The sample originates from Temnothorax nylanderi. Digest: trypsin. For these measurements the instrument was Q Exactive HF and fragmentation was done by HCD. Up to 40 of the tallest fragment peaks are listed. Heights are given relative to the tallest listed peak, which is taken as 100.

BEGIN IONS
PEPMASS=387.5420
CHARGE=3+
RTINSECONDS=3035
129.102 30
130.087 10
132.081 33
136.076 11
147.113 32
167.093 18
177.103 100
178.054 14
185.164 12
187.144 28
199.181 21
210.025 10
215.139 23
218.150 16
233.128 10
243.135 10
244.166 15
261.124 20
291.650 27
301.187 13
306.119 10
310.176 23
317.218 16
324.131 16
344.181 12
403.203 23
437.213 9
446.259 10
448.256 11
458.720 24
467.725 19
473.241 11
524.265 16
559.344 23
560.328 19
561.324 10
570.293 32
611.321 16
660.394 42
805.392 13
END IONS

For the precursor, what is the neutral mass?
By the relation M = (m/z − 1.00728) × 3, M is 1159.604 Da.

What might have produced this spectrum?
LIEH[Carbamidomethyl]YFGPK, good

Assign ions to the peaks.
y1 (147.113), y2 (244.166), y3 (301.187), y4 (448.256), y5 (611.321), y6 (805.392), y6^2+ (403.203), y7^2+ (467.725), y8^2+ (524.265), y1-H2O (129.102), y1-NH3 (130.087), y7-H2O^2+ (458.720), a2 (199.181), internal-IEH[Carbamidomethyl] (437.213), immonium Y (136.076)

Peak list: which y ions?
y1, y2, y3, y4, y5, y6, y7 and y8.

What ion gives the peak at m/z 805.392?
Assignment for m/z 805.392: y6, i.e. the last 6 residues (HYFGPK), charge 1+.

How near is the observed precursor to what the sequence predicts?
With a calculated m/z of 387.5415, the error comes to +1.4 ppm.